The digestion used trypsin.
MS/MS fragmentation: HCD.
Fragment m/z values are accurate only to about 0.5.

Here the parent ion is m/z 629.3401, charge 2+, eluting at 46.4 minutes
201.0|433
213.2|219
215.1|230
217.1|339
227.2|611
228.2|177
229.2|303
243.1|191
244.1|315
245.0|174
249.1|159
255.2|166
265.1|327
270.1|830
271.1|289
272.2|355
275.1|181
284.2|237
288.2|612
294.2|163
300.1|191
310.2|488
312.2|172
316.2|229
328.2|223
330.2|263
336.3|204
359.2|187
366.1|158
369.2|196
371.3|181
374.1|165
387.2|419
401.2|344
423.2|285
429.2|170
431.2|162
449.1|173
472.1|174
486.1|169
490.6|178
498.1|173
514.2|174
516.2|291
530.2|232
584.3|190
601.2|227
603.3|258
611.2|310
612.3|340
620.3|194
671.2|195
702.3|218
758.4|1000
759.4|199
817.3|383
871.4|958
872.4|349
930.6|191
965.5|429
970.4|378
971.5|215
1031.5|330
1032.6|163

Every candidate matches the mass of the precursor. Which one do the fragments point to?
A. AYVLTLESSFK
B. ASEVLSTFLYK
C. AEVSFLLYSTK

Answer: B

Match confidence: almost certain, 99%
Fragment assignments:
mz,ion
310.2,y2
423.2,y3
336.3,y5 2+
758.4,y6
871.4,y7
970.4,y8
486.1,y8 2+
288.2,b3
387.2,b4
270.1,b3-H2O
369.2,b4-H2O
930.6,b9-H2O
359.2,a4
620.3,parent-H2O 2+
759.4,y6 isotope
872.4,y7 isotope
971.5,y8 isotope